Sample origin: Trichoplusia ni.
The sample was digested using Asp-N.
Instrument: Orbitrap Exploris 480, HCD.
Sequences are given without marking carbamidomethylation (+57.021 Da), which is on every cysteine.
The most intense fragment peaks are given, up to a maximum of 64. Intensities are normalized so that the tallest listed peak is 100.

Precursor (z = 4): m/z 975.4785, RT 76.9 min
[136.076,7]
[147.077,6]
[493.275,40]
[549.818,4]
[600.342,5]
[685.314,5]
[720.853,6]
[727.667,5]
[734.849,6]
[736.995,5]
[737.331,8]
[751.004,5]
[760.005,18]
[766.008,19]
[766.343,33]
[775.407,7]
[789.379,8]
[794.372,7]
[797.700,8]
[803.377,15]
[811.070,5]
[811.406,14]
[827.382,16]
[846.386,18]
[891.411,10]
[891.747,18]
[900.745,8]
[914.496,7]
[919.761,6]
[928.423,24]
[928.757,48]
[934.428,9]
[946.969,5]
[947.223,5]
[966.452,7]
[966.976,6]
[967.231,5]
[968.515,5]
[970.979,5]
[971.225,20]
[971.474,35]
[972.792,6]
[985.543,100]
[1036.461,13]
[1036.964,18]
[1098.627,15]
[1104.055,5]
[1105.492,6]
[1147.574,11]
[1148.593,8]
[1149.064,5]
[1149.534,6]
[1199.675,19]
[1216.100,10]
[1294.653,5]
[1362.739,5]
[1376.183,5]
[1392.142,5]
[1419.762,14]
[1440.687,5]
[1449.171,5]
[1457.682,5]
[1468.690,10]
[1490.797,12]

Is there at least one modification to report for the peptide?
No, none to report.

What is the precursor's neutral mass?
In daltons, 3897.885, from (m/z − 1.00728) × 4.

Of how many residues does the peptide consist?
Peptide length = 33 residues.

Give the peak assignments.
  136.076 imm(Y)
  147.077 y1
  493.275 y8++
  549.818 y9++
  600.342 y10++
  685.314 b11++
  734.849 b12++
  736.995 b18+++
  737.331 b18+++ 13C
  766.008 b19+++
  766.343 b19+++ 13C
  775.407 y6
  794.372 b13-H2O++
  803.377 b13++
  811.070 y21+++
  811.406 y21+++ 13C
  827.382 b21+++
  846.386 b22+++
  900.745 b23+++
  914.496 y16++
  934.428 b24+++
  968.515 y8-NH3
  970.979 prec-H2O++++
  971.225 prec-NH3++++
  971.474 prec-NH3++++ 13C
  985.543 y8
  1036.461 b17++
  1036.964 b17++ 13C
  1098.627 y9
  1104.055 y19++
  1147.574 y20++
  1149.534 b9
  1199.675 y10
  1216.100 y21++
  1362.739 y11
  1392.142 b24-H2O++
  1419.762 y12
  1440.687 a12
  1449.171 b25-NH3++
  1457.682 b25++
  1468.690 b12
  1490.797 y13

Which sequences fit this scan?
1. DMFRKNEEVYGVHSTYDHSLAGYTLPLQRKDTQ, 0.99

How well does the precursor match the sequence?
Theory gives m/z 975.4759; the error is then +2.7 ppm.

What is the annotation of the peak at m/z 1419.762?
The ion y12 accounts for m/z 1419.762: the last 12 residues (GYTLPLQRKDTQ), charge 1+.

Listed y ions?
y1, y6, y8, y9, y10, y11, y12, y13, y16, y19, y20 and y21.